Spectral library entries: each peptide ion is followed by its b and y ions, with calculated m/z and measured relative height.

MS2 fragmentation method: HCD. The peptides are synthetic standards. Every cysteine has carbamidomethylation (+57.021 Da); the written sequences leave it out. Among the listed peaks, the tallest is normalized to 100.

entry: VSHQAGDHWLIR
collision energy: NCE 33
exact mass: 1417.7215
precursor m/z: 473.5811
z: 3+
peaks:
(175.119 47) "y1"
(187.108 9) "b2"
(288.203 21) "y2"
(294.187 1) "y4^2+"
(324.167 8) "b3"
(362.716 22) "y5^2+"
(401.287 73) "y3"
(416.688 4) "b8^2+"
(420.230 4) "y6^2+"
(448.741 9) "y7^2+"
(452.225 6) "b4"
(484.259 24) "y8^2+"
(509.728 1) "b9^2+"
(523.262 2) "b5"
(548.288 6) "y9^2+"
(580.284 2) "b6"
(587.366 100) "y4"
(616.818 9) "y10^2+"
(660.334 6) "y11^2+"
(695.311 11) "b7"
(724.425 33) "y5"
(832.370 5) "b8"
(839.452 4) "y6"
(896.474 18) "y7"
(967.511 29) "y8"
(1095.569 19) "y9"

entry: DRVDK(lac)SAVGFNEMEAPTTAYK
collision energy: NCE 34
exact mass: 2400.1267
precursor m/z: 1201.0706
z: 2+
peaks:
(147.113 30) "y1"
(272.135 7) "b2"
(310.176 60) "y2"
(381.213 26) "y3"
(482.261 29) "y4"
(486.231 61) "b4"
(583.309 6) "y5"
(680.361 100) "y6"
(686.347 14) "b5"
(695.833 28) "b12^2+"
(751.398 39) "y7"
(773.379 11) "b6"
(825.875 5) "b14^2+"
(844.416 23) "b7"
(861.394 4) "b15^2+"
(880.441 10) "y8"
(943.484 61) "b8"
(1000.506 17) "b9"
(1011.482 9) "y9"
(1143.557 11) "y20^2+"
(1147.574 22) "b10"
(1254.567 4) "y11"
(1261.617 12) "b11"
(1390.660 28) "b12"
(1458.657 11) "y13"
(1521.700 13) "b13"
(1650.743 55) "b14"
(1721.780 65) "b15"
(1915.911 7) "y17"

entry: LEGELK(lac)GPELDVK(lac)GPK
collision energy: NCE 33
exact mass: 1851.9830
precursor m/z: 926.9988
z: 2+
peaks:
(147.113 9) "y1"
(243.134 32) "b2"
(244.166 10) "y2"
(300.155 30) "b3"
(301.187 20) "y3"
(429.198 19) "b4"
(501.303 33) "y4"
(600.372 18) "y5"
(715.398 9) "y6"
(828.483 11) "y7"
(1054.578 42) "y9"
(1111.599 100) "y10"
(1311.715 23) "y11"
(1424.800 6) "y12"

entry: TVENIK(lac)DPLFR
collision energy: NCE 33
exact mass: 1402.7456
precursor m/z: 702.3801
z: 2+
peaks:
(175.119 100) "y1"
(201.123 26) "b2"
(330.166 5) "b3"
(379.208 45) "b6^2+"
(532.324 32) "y4"
(557.293 4) "b5"
(647.351 10) "y5"
(847.467 20) "y6"
(960.551 6) "y7"
(1074.594 8) "y8"
(1203.637 10) "y9"

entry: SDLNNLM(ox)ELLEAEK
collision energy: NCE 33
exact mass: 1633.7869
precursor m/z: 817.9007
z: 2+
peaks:
(147.113 65) "y1"
(203.066 49) "b2"
(276.155 41) "y2"
(316.150 32) "b3"
(347.193 99) "y3"
(430.193 13) "b4"
(476.235 100) "y4"
(544.236 18) "b5"
(589.319 95) "y5"
(702.403 50) "y6"
(831.446 68) "y7"
(978.481 81) "y8"
(1091.565 30) "y9"
(1205.608 30) "y10"
(1319.651 22) "y11"

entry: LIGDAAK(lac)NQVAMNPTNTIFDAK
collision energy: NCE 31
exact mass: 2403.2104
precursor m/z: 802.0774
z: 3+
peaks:
(147.113 37) "y1"
(167.092 3) "y3^2+"
(218.150 31) "y2"
(227.175 24) "b2"
(284.197 5) "b3"
(333.177 16) "y3"
(470.261 18) "b5"
(480.245 24) "y4"
(503.764 4) "y9^2+"
(541.796 6) "b10^2+"
(560.785 2) "y10^2+"
(577.314 1) "b11^2+"
(593.329 2) "y5"
(626.306 1) "y11^2+"
(694.377 1) "y6"
(775.388 7) "y14^2+"
(808.420 1) "y7"
(832.409 3) "y15^2+"
(855.457 13) "b8"
(906.451 2) "b17^2+"
(909.468 8) "y8"
(932.467 52) "y16^2+"
(983.516 16) "b9"
(1006.520 100) "y9"
(1036.528 2) "b19^2+"
(1082.584 4) "b10"
(1089.528 6) "y20^2+"
(1284.662 1) "b12"

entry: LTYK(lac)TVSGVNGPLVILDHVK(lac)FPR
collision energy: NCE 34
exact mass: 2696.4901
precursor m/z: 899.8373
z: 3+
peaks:
(175.119 33) "y1"
(215.139 16) "b2"
(272.172 29) "y2"
(378.202 2) "b3"
(419.240 22) "y3"
(428.245 4) "y6^2+"
(485.759 2) "y7^2+"
(542.301 6) "y8^2+"
(578.318 9) "b4"
(598.843 7) "y9^2+"
(619.356 27) "y4"
(648.377 5) "y10^2+"
(679.366 7) "b5"
(718.425 18) "y5"
(753.446 16) "y12^2+"
(778.435 3) "b6"
(781.956 19) "y13^2+"
(838.978 21) "y14^2+"
(855.484 62) "y6"
(888.512 3) "y15^2+"
(917.023 12) "y16^2+"
(960.539 25) "y17^2+"
(970.510 45) "y7"
(1010.073 7) "y18^2+"
(1060.597 13) "y19^2+"
(1083.595 72) "y8"
(1196.679 100) "y9"
(1295.747 38) "y10"
(1408.831 8) "y11"
(1501.826 3) "b14"
(1505.884 24) "y12"
(1562.905 22) "y13"
(1676.948 15) "y14"
(1920.070 3) "y17"

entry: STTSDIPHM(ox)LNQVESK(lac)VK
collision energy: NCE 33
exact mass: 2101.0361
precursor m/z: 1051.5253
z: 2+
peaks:
(147.113 94) "y1"
(189.087 26) "b2"
(246.181 32) "y2"
(446.297 30) "y3"
(492.194 70) "b5"
(533.329 37) "y4"
(662.372 23) "y5"
(700.864 25) "y11^2+"
(749.390 100) "y12^2+"
(761.440 17) "y6"
(805.932 18) "y13^2+"
(839.389 18) "b8"
(1003.542 43) "y8"
(1116.626 57) "y9"
(1263.661 29) "y10"
(1400.720 15) "y11"
(1497.773 67) "y12"

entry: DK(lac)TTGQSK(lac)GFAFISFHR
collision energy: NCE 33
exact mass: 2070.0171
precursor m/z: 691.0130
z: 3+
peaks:
(175.119 40) "y1"
(312.178 15) "y2"
(316.150 41) "b2"
(330.185 2) "y5^2+"
(403.719 5) "y6^2+"
(417.198 27) "b3"
(439.238 4) "y7^2+"
(459.246 16) "y3"
(524.251 4) "b9^2+"
(541.283 3) "y9^2+"
(546.278 81) "y4"
(575.267 3) "b5"
(641.341 4) "y10^2+"
(659.362 45) "y5"
(684.857 8) "y11^2+"
(703.326 7) "b6"
(777.397 13) "y13^2+"
(790.358 3) "b7"
(806.431 61) "y6"
(827.920 10) "y14^2+"
(877.468 66) "y7"
(990.474 2) "b8"
(1024.536 24) "y8"
(1047.495 4) "b9"
(1081.558 100) "y9"
(1281.674 17) "y10"
(1368.706 25) "y11"
(1553.786 3) "y13"

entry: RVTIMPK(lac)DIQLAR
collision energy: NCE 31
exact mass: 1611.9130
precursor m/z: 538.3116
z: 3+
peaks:
(175.119 16) "y1"
(180.124 1) "y3^2+"
(246.156 12) "y2"
(256.177 3) "b2"
(300.695 2) "y5^2+"
(349.705 1) "b6^2+"
(357.224 10) "b3"
(359.240 17) "y3"
(449.763 1) "b7^2+"
(458.267 2) "y7^2+"
(470.309 77) "b4"
(487.299 34) "y4"
(506.793 71) "y8^2+"
(563.818 1) "b9^2+"
(572.313 2) "y9^2+"
(600.383 27) "y5"
(601.349 89) "b5"
(627.847 1) "b10^2+"
(628.855 1) "y10^2+"
(684.389 2) "b11^2+"
(698.402 4) "b6"
(715.410 100) "y6"
(719.908 1) "b12^2+"
(898.518 4) "b7"
(915.526 16) "y7"
(1012.579 46) "y8"
(1126.629 1) "b9"
(1143.619 1) "y9"
(1254.688 1) "b10"
(1256.703 1) "y10"

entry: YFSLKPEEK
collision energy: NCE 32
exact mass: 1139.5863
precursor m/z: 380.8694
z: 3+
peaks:
(147.113 73) "y1"
(276.155 35) "y2"
(311.139 7) "b2"
(315.676 9) "y5^2+"
(398.171 2) "b3"
(405.198 5) "y3"
(415.735 100) "y7^2+"
(489.269 50) "y8^2+"
(502.251 87) "y4"
(630.346 29) "y5"
(743.430 7) "y6"
(830.462 10) "y7"